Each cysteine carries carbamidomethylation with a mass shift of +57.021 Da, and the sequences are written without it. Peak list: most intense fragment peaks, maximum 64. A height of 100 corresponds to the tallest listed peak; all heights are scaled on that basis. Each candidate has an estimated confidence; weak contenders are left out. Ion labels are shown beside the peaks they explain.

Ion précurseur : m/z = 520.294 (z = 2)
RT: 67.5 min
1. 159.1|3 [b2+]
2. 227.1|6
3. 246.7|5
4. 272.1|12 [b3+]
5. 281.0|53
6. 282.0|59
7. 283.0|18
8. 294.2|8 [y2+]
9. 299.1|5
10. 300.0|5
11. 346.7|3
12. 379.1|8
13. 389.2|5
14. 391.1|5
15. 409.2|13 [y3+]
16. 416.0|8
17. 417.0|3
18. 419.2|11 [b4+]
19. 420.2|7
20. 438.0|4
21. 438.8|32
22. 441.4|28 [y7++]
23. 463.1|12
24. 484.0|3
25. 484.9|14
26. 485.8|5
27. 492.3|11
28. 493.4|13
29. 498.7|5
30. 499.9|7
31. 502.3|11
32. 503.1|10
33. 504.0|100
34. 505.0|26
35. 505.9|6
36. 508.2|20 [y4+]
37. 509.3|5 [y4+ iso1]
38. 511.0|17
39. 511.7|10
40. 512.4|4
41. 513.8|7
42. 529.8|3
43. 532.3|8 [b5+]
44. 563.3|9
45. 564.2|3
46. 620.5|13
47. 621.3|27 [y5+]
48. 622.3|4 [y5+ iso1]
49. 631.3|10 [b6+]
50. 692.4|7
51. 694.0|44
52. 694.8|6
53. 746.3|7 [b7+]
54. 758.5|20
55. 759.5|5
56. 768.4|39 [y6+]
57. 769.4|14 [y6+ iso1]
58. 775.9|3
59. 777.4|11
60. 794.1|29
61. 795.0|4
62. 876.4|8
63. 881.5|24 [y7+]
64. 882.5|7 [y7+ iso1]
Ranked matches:
* SALFIVDFK, high
Modified residues: none
Cleavages seen: 6 of 8
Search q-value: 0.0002
Observed mass: 1038.573 Da

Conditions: The protease used was trypsin. Method used for fragmentation: CID. Fragment masses are of low resolution, good to about 0.5 m/z.